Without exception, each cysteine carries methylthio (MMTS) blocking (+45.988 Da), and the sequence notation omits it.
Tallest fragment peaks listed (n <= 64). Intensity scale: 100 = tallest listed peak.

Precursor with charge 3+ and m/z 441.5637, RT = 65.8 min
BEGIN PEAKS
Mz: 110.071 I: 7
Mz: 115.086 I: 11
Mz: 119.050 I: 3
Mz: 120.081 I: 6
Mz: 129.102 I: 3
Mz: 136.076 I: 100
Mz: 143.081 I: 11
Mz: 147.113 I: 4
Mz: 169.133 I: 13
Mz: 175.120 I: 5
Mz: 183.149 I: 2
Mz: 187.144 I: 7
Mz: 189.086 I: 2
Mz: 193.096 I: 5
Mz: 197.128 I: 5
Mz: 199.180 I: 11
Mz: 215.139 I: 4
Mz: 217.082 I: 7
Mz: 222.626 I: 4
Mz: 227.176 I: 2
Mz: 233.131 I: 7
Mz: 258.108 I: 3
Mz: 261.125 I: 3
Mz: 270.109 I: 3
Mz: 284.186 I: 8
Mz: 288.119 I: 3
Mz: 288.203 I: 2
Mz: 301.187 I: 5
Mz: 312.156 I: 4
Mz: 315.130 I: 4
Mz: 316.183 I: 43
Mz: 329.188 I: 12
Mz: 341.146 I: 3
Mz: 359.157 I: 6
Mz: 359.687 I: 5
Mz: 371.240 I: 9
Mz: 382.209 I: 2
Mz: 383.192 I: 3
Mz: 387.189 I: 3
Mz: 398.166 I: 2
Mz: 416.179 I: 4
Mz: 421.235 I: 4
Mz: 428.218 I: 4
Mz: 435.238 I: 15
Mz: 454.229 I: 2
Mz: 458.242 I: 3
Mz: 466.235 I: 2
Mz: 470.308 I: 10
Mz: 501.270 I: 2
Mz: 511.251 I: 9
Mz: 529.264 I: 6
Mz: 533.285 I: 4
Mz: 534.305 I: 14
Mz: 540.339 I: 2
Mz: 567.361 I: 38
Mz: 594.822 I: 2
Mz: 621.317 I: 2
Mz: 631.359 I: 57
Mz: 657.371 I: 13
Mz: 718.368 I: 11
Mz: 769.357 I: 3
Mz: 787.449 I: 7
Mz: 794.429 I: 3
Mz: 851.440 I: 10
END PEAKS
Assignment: AADTIGYPVM[Oxidation]IR (99%)
Molecular formula: C58H95N15O18S; Precursor mass error: -0.6 ppm; Bond coverage: 10 of 11; From protein: Carbamoyl-phosphate synthase [ammonia], mitochondrial (Cps1, P07756); Species: Rattus norvegicus; Observed mass: 1321.669 Da; Order not shown by the fragments: none
What each peak is: 115.09 (a(2)); 136.08 (immonium Y); 143.08 (b(2)); 169.13 (internal-PV-CO); 175.12 (y(1)); 187.14 (internal-TI-CO); 189.09 (internal-DT-CO); 197.13 (internal-PV); 215.14 (internal-TI); 217.08 (internal-DT); 258.11 (b(3)); 261.13 (internal-YP); 270.11 (internal-ADT-H2O); 284.19 (y(5)-CH4SO++); 288.12 (internal-ADT); 288.20 (y(2)); 316.18 (y(5)++); 341.15 (b(4)-H2O); 359.16 (b(4)); 371.24 (y(3)-CH4SO); 387.19 (internal-DTIG); 435.24 (y(3)); 454.23 (b(5)-H2O); 470.31 (y(4)-CH4SO); 501.27 (a(6)); 511.25 (b(6)-H2O); 529.26 (b(6)); 533.29 (y(9)++); 534.31 (y(4)); 567.36 (y(5)-CH4SO); 631.36 (y(5)); 787.45 (y(7)-CH4SO); 794.43 (y(6)); 851.44 (y(7))

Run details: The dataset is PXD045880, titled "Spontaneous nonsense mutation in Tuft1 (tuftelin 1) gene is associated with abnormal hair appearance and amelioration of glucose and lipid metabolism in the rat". The sample was prepared from Rattus norvegicus. Conditions of this sample: strain: BXH6 recombinant inbred; material: liver; genotype: Tuft1 nonsense mutant. Digest: trypsin. Fragmentation: HCD; instrument: Orbitrap Exploris 480.